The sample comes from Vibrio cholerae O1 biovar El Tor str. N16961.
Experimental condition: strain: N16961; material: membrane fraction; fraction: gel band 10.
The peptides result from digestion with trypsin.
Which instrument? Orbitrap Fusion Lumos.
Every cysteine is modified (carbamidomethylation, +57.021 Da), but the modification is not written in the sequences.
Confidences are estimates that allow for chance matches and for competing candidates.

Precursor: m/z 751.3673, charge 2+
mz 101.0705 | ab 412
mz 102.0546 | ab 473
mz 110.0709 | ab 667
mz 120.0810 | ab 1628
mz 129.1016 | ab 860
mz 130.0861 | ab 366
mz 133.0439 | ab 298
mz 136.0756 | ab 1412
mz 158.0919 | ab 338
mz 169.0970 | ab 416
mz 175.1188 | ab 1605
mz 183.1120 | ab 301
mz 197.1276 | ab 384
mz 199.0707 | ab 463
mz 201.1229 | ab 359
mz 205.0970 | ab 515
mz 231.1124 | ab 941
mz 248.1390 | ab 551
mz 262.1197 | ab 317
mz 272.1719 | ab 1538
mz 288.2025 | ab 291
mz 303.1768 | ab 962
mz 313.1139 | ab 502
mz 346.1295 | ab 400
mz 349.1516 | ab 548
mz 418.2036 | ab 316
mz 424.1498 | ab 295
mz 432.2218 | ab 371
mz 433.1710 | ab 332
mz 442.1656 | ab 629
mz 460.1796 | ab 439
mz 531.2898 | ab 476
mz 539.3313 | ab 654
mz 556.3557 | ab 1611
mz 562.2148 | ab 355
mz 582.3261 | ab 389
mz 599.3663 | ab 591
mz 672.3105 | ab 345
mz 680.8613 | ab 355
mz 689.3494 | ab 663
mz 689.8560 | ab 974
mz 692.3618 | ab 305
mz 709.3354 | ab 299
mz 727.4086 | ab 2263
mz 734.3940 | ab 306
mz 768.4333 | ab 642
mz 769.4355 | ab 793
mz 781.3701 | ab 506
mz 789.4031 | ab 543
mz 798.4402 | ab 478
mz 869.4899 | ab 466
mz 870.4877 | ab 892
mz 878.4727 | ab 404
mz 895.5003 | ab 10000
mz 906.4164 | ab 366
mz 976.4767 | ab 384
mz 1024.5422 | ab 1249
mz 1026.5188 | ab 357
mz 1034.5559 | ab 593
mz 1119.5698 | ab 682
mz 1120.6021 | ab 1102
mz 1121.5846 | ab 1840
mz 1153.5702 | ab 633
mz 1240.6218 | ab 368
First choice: FGGSEEPAPVVEQR
How sure: 99%
Close rivals: none
Modified residues: none
Elemental formula: C65H100N18O23
Calculated monoisotopic mass: 1500.7209 Da
Intensity explained: 48%
Bond coverage: 11 of 13
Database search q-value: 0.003
Order taken from the database: F1-G2, P9-V10
Fragment ions:
  175.1188 y1
  303.1768 y2
  432.2218 y3
  531.2898 y4
  727.4086 y6
  798.4402 y7
  895.5003 y8
  1024.5422 y9
  1153.5702 y10
  1240.6218 y11
  205.0970 b2
  262.1197 b3
  349.1516 b4
  158.0919 y1-NH3
  878.4727 y8-NH3
  460.1796 b5-H2O
  169.0970 PA internal
  197.1276 PV internal
  101.0705 imm. Q
  102.0546 imm. E
  120.0810 imm. F